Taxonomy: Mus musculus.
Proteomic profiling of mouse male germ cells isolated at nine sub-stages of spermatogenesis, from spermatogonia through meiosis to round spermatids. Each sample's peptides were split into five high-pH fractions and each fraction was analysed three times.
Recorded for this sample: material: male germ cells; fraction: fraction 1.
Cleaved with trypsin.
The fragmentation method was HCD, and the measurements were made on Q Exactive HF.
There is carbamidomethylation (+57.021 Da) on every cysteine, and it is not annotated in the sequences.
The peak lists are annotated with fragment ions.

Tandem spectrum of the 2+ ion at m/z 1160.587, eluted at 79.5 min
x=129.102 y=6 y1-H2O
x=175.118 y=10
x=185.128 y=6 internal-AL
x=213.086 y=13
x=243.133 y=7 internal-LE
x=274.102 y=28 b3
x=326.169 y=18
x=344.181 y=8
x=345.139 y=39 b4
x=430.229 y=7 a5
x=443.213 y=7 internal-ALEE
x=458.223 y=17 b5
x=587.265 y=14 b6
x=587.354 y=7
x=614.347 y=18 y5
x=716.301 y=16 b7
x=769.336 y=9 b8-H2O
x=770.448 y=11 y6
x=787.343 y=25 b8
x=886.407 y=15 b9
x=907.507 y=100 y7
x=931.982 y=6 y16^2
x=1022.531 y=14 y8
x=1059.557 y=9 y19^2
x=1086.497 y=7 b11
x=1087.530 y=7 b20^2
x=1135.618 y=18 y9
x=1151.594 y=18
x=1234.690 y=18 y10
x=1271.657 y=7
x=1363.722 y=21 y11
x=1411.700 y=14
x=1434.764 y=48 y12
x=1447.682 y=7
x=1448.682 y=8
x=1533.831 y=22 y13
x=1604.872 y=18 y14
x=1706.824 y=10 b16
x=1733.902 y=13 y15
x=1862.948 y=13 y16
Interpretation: SDAALEEAVAEVLDHRPIEQK (prob. 0.99)
Protein's organism: Mus musculus
Order not shown by the fragments: S1-D2, P17-Q20